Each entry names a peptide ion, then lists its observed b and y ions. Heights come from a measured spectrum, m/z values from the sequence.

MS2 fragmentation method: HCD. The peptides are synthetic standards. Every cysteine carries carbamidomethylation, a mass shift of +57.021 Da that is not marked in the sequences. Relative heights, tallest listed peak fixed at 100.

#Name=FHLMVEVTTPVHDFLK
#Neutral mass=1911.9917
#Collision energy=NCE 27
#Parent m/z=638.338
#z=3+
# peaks
(147.11) 41 = y1
(285.13) 68 = b2
(398.22) 31 = b3
(428.24) 69 = y7++
(478.76) 19 = y8++
(529.29) 11 = y9++
(628.33) 18 = b5
(659.35) 27 = y5
(692.88) 11 = y12++
(757.37) 35 = b6
(758.40) 28 = y13++
(814.94) 32 = y14++
(855.47) 100 = y7
(883.95) 16 = b15++
(956.52) 27 = y8
(957.49) 23 = b8
(1057.57) 21 = y9

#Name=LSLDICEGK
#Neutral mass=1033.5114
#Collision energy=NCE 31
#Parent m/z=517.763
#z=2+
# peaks
(147.11) 19 = y1
(201.12) 71 = b2
(204.13) 14 = y2
(333.18) 12 = y3
(417.70) 17 = y7++
(429.23) 21 = b4
(461.22) 4 = y8++
(493.21) 32 = y4
(606.29) 41 = y5
(721.32) 85 = y6
(834.40) 100 = y7
(921.43) 98 = y8

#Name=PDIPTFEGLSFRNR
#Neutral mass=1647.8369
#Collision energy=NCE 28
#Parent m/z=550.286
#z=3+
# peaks
(175.12) 1 = y1
(213.09) 29 = b2
(289.16) 1 = y2
(326.17) 9 = b3
(340.19) 1 = y5++
(423.22) 1 = b4
(425.24) 2 = y7++
(489.76) 1 = y8++
(524.27) 1 = b5
(563.29) 1 = y9++
(592.33) 1 = y4
(613.82) 5 = y10++
(662.34) 100 = y11++
(671.34) 1 = b6
(679.36) 1 = y5
(718.89) 14 = y12++
(776.40) 13 = y13++
(800.38) 1 = b7
(849.47) 1 = y7
(857.40) 1 = b8
(978.51) 1 = y8